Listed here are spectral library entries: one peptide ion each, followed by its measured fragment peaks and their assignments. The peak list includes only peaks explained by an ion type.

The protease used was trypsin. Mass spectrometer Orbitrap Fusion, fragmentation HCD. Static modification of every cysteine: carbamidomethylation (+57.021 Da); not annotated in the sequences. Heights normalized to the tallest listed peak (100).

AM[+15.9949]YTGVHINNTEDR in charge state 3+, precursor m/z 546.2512
136.076 / 21 <imm(Y)>, 155.081 / 24 <b2-CH4SO>, 158.092 / 28 <y1-NH3>, 175.119 / 34 <y1>, 219.080 / 26 <b2>,
258.145 / 7 <int(TGV)>, 290.146 / 15 <y2>, 322.141 / 7 <int(YTG)>, 382.143 / 7 <b3>, 395.203 / 9 <int(TGVH)>,
499.737 / 36 <y8++>, 524.919 / 18 <prec-CH4SO+++>, 575.280 / 8 <b6-CH4SO>, 577.782 / 18 <y10++>, 578.281 / 20 <y10++ 13C>,
619.795 / 9 <y11-NH3++>, 628.303 / 45 <y11++>, 634.276 / 9 <y5>, 700.828 / 13 <y12-H2O++>, 701.328 / 27 <y12-NH3++>,
709.836 / 100 <y12++>, 748.321 / 55 <y6>, 861.403 / 24 <y7>, 998.462 / 23 <y8>, 1154.546 / 7 <y10>
Estimated confidence: almost certain

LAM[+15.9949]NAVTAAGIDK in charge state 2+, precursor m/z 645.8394
129.102 / 24 <y1-H2O>, 147.113 / 20 <y1>, 157.133 / 21 <a2>, 185.128 / 22 <b2>, 244.128 / 8 <y2-H2O>,
254.150 / 11 <int(AVT-H2O)>, 262.139 / 27 <y2>, 272.160 / 13 <int(AVT)>, 332.164 / 22 <b3>, 333.122 / 20 <int(AM[+15.9949]N)>,
404.160 / 11 <int(AM[+15.9949]NA)>, 429.181 / 13 <b4-NH3>, 432.244 / 19 <y4>, 446.207 / 9 <b4>, 453.246 / 15 <b5-CH4SO>,
500.216 / 22 <b5-NH3>, 503.283 / 36 <y5>, 517.244 / 17 <b5>, 545.262 / 9 <y11-NH3++>, 553.779 / 9 <y11++>,
574.320 / 28 <y6>, 675.367 / 100 <y7>, 774.435 / 81 <y8>, 845.474 / 38 <y9>, 959.511 / 53 <y10>,
1042.549 / 9 <y11-CH4SO>, 1106.555 / 9 <y11>
Estimated confidence: almost certain

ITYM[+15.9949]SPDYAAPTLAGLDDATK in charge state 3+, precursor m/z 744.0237
129.102 / 10 <y1-H2O>, 130.086 / 6 <y1-NH3>, 136.076 / 51 <imm(Y)>, 147.112 / 15 <y1>, 171.113 / 22 <int(GL)>,
181.097 / 31 <int(PT-H2O)>, 187.144 / 11 <a2>, 197.128 / 6 <b2-H2O>, 199.107 / 20 <int(PT)>, 215.138 / 16 <b2>,
235.075 / 6 <int(M[+15.9949]S)>, 248.160 / 8 <y2>, 252.133 / 7 <int(APT-H2O)>, 270.144 / 7 <int(APT)>, 294.181 / 22 <int(PTL-H2O)>,
312.191 / 10 <int(PTL)>, 319.198 / 13 <y3>, 355.232 / 8 <int(LAGL)>, 360.192 / 6 <b3-H2O>, 376.149 / 7 <int(PDY)>,
383.229 / 14 <int(APTL)>, 398.140 / 5 <int(YM[+15.9949]S)>, 434.224 / 16 <y4>, 499.187 / 7 <int(TYM[+15.9949]S)>, 518.224 / 11 <int(PDYAA)>,
525.238 / 11 <b4>, 549.252 / 18 <y5>, 551.293 / 49 <y11++>, 594.259 / 8 <b5-H2O>, 612.271 / 8 <b5>,
662.334 / 13 <y6>, 701.350 / 6 <y7-H2O>, 719.356 / 100 <y7>, 790.394 / 86 <y8>, 824.347 / 30 <b7>,
903.475 / 46 <y9>, 969.402 / 14 <b8-H2O>, 987.413 / 27 <b8>, 1004.523 / 28 <y10>, 1040.443 / 10 <b9-H2O>,
1058.451 / 19 <b9>, 1065.488 / 5 <b10-CH4SO>, 1083.566 / 19 <y11-H2O>, 1101.578 / 77 <y11>, 1111.471 / 12 <b10-H2O>,
1129.485 / 21 <b10>, 1172.615 / 9 <y12>
Estimated confidence: almost certain

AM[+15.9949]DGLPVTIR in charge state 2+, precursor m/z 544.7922
155.081 / 11 <b2-CH4SO>, 175.119 / 27 <y1>, 219.080 / 22 <b2>, 288.203 / 10 <y2>, 293.189 / 5 <y5++>,
334.105 / 6 <b3>, 389.250 / 9 <y3>, 391.128 / 6 <b4>, 440.213 / 19 <b5-CH4SO>, 488.319 / 5 <y4>,
509.271 / 9 <y9++>, 512.792 / 25 <prec-CH4SO++>, 585.371 / 100 <y5>, 698.453 / 8 <y6>, 755.476 / 25 <y7>,
870.504 / 83 <y8>
Estimated confidence: almost certain

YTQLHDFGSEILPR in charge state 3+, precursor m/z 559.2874
120.081 / 43 <imm(F)>, 136.076 / 100 <imm(Y)>, 175.119 / 22 <y1>, 237.123 / 19 <a2>, 265.118 / 9 <b2>,
272.172 / 35 <y2>, 356.219 / 9 <int(EIL)>, 366.176 / 10 <int(LHD)>, 385.255 / 32 <y3>, 450.750 / 9 <y8-H2O++>,
459.755 / 78 <y8++>, 498.340 / 35 <y4>, 577.289 / 8 <y10-NH3++>, 585.797 / 23 <y10++>, 697.363 / 18 <y12-H2O++>,
697.859 / 21 <y12-NH3++>, 714.414 / 10 <y6>, 748.387 / 11 <y13-NH3++>, 756.894 / 18 <y13++>, 757.395 / 19 <y13++ 13C>,
771.433 / 21 <y7>, 918.502 / 42 <y8>, 1033.527 / 18 <y9>, 1170.586 / 18 <y10>
Estimated confidence: almost certain